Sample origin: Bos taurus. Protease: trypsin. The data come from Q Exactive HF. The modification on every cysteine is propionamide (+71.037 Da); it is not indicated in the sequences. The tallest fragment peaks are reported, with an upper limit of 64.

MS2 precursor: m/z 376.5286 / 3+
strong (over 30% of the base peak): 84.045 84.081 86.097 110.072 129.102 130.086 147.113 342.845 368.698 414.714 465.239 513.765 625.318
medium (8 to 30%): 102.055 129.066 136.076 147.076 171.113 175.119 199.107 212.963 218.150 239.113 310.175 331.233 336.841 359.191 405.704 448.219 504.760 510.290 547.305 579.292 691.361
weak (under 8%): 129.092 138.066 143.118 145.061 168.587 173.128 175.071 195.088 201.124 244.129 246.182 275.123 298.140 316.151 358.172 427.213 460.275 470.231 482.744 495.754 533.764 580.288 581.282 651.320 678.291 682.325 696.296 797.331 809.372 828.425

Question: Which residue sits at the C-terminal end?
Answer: Lysine, K.

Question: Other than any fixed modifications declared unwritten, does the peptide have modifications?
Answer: No, none.

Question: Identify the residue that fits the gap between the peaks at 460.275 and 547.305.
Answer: Observed difference: 87.030. Matching residue: serine (S). Residue mass: 87.032.

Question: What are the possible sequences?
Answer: TPTHGSSELAK
Conf.: secure

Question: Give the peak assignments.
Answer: immonium E-H2O (84.05), immonium K-NH3 (84.08), immonium L/I (86.10), immonium E (102.06), immonium H (110.07), y1-H2O (129.10), y1-NH3 (130.09), int GS (145.06), int SS-CO (147.08), y1 (147.11), a2 (171.11), int SS (175.07), int HG (195.09), b2 (199.11), y2-NH3 (201.12), y2 (218.15), int TH (239.11), y3 (331.23), y10³⁺ (342.85), y8-H2O²⁺ (405.70), y8²⁺ (414.71), y4 (460.28), y9²⁺ (465.24), y10-H2O²⁺ (504.76), y10²⁺ (513.77), y5 (547.31), y7 (691.36), b8 (797.33), y8 (828.43)